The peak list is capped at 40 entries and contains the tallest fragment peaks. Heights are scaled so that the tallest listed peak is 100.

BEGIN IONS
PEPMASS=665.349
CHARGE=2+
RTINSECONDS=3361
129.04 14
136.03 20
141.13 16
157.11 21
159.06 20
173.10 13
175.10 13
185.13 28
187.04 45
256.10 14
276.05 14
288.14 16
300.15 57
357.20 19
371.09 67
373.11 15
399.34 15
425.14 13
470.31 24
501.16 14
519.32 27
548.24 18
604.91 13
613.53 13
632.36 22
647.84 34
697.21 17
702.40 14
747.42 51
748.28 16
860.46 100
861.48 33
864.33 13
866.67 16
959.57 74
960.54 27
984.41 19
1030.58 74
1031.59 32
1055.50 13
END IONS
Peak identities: y2 (276.05); y4 (519.32); y5 (632.36); y6 (747.42); y7 (860.46); y8 (959.57); y9 (1030.58); b2 (187.04); b3 (300.15); b4 (371.09); b5 (470.31); y1-18 (129.04); y3-18 (373.11); a2 (159.06); y6 isotope (748.28); y7 isotope (861.48); y8 isotope (960.54); y9 isotope (1031.59)
Call: GEIAVLDIQDEK, very high, 99%
Modified residues: none
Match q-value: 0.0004
Neutral mass: 1328.683 Da
Order not fixed by the main ion series: G1-E2, Q9-D10, E11-K12

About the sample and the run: Digestion protease: trypsin. Mass spectrometer Orbitrap Fusion, fragmentation HCD. Fragments were measured at unit resolution, so match them within 0.5 m/z.